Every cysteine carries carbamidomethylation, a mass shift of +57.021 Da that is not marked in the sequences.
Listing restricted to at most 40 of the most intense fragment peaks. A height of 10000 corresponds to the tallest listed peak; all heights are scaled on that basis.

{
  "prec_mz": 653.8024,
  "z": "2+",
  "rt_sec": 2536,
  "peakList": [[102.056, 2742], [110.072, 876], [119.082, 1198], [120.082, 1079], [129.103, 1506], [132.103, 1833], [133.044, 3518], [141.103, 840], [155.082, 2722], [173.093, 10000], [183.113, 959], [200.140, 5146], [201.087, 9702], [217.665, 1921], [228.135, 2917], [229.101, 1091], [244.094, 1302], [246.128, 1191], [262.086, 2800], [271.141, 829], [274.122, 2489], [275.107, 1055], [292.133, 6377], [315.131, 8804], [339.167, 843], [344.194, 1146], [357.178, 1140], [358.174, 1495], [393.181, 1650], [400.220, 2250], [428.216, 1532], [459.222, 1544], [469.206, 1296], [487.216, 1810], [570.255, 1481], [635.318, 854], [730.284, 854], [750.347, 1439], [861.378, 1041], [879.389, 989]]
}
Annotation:
102.056 Imm-E
132.103 y1
133.044 Imm-C(cam)
173.093 a2
200.140 int NL-28
201.087 b2
228.135 int NL
244.094 int EN
262.086 int TC
274.122 y2-18
292.133 y2
315.131 b3
339.167 int ENL-18
344.194 int K[GG]T
357.178 int ENL
358.174 int DK[GG]
393.181 y3
400.220 a4
428.216 b4
459.222 int DK[GG]T
469.206 int EDK[GG]-18
487.216 int EDK[GG]
635.318 y4
750.347 y5
861.378 y6-18
879.389 y6
Peptide call: AENLEDK[GG]TCI - 99%
Chemical formula: C52H87N15O22S
Monoisotopic mass: 1305.5871 Da
Precursor mass error: +2.4 ppm
Bond coverage: 8 of 9
Species: Homo sapiens
Precursor neutral mass: 1305.590 Da

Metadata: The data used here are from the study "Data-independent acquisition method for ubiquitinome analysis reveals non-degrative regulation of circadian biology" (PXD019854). Species: Homo sapiens. Conditions of this sample: strain: U2OS; material: cells; treatment: MG132 (proteasome inhibitor); dose: 10 µM; time: 4 h; medium: DMEM with 10% fetal bovine serum; extract: diGly (K-ε-GG) antibody enrichment; fraction: pool P2. Peptides were produced with trypsin as the protease. MS/MS on Q Exactive, fragmentation by HCD.